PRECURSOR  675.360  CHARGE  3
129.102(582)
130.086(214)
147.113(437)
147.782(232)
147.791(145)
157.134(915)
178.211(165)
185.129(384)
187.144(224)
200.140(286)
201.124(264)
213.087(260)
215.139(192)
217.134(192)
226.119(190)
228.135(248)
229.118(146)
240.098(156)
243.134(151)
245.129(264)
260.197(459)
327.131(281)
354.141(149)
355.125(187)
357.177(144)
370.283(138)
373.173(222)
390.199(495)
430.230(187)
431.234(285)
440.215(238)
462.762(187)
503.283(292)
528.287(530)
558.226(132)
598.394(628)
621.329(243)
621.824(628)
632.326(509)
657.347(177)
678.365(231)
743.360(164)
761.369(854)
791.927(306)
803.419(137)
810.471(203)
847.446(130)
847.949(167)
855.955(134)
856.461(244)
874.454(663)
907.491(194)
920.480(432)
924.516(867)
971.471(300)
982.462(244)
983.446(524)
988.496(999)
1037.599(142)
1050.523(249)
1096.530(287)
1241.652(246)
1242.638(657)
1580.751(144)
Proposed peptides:
1) AIEQNLIPN(deam)RAPTTEDLK, very high
Elemental formula: C87H146N24O31
Cleavages seen: 9 of 17
Observed mass: 2023.058 Da
Stretches of unproven order: A1-I2, N5-L6, P8-R10, P12-D16
Fragment matches: 129.102 y1-H2O, 130.086 y1-NH3, 147.113 y1, 157.134 a2, 185.129 b2, 260.197 y2, 621.824 y11++, 678.365 y12++, 791.927 y14++, 803.419 y7, 847.446 y15-NH3++, 847.949 y15-NH3++ M+1, 855.955 y15++, 856.461 y15++ M+1, 874.454 y8, 920.480 y16++, 1242.638 y11

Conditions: Sample organism: Borreliella burgdorferi. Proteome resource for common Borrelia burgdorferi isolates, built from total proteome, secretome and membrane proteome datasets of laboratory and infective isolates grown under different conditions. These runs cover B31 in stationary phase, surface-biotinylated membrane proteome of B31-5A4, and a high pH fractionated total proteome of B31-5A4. Experimental condition: run type: fraction series; strain: B31-5A4; extract: total proteome, high pH reversed-phase fractionation; fraction: fraction 13.